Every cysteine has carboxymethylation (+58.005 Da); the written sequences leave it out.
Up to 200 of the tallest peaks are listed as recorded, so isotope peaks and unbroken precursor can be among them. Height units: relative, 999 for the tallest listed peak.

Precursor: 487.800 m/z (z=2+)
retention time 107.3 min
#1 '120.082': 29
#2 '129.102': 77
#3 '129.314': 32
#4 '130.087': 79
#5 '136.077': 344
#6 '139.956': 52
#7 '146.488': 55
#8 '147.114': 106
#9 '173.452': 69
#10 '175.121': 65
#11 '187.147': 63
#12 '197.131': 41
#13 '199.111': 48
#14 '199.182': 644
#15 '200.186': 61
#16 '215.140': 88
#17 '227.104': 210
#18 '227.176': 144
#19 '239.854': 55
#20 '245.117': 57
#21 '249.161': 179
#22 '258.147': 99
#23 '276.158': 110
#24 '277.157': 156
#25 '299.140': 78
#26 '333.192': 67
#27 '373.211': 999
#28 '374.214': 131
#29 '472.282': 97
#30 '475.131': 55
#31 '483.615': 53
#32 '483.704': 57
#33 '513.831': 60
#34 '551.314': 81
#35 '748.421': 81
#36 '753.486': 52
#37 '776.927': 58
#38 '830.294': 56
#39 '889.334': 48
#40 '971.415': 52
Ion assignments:
y1 +K 147.114
y2 +E 276.158
y3 +P 373.211
y4 +V 472.282
y6 +YL 748.421
b2 +LI 227.176
y1-H2O 129.102
y1-NH3 130.087
y2-H2O 258.147
a2 199.182
internal VP 197.131
internal PE-CO 199.111
internal PE 227.104
internal IY-CO 249.161
internal IY 277.157
imm. Y 136.077
a2 isotope 200.186
y3 isotope 374.214
Proposed peptides: {"LIYLVPEK": 0.99}
Modified residues: none; Molecular formula: C48H79N9O12; Intensity explained: 74%; Bonds covered: 5 of 7; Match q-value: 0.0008; Measured neutral mass: 973.585 Da; Residues whose order the peaks leave open: Y3-L4

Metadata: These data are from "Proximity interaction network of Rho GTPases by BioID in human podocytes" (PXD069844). Organism of origin: Homo sapiens. The sample: material: immortalized podocytes, streptavidin pulldown; treatment: BioID bait Cdc42; genotype: nucleotide-free mutant. The digesting enzyme was trypsin. Acquired on Orbitrap Fusion.